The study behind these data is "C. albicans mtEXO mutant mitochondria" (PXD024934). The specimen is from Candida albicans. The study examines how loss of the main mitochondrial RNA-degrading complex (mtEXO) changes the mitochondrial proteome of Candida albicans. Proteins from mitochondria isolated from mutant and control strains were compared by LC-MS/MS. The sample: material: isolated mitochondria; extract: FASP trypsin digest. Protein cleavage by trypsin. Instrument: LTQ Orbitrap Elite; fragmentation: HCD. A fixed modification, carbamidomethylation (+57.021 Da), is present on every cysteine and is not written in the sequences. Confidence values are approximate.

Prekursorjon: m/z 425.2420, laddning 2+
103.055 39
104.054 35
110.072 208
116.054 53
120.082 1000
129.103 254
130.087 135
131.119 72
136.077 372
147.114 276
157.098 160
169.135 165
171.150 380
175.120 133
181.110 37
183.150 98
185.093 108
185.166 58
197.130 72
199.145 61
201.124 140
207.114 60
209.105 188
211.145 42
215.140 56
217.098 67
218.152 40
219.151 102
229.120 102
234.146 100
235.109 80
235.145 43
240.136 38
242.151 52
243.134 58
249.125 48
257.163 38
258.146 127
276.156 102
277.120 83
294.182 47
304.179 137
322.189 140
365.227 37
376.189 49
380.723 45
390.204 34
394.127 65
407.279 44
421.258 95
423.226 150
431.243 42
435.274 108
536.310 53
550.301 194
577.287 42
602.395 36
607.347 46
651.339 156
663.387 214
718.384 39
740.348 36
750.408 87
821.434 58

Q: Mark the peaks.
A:
m/z 147.114: y1
m/z 276.156: y2
m/z 423.226: y3
m/z 536.310: y4
m/z 651.339: y5
m/z 750.408: y6
m/z 199.145: b2
m/z 129.103: y1-H2O
m/z 130.087: y1-NH3
m/z 258.146: y2-H2O
m/z 171.150: a2
m/z 376.189: int(DIF)
m/z 390.204: int(IFE)
m/z 120.082: immonium F

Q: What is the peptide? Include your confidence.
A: VVDIFEK
Probability correct: 99%
Looks chimeric with: HALIVYDDLSK [z=3] - b2 209.105, y2 234.146, b3 322.189, b4 435.274, y5 577.287, y6 740.348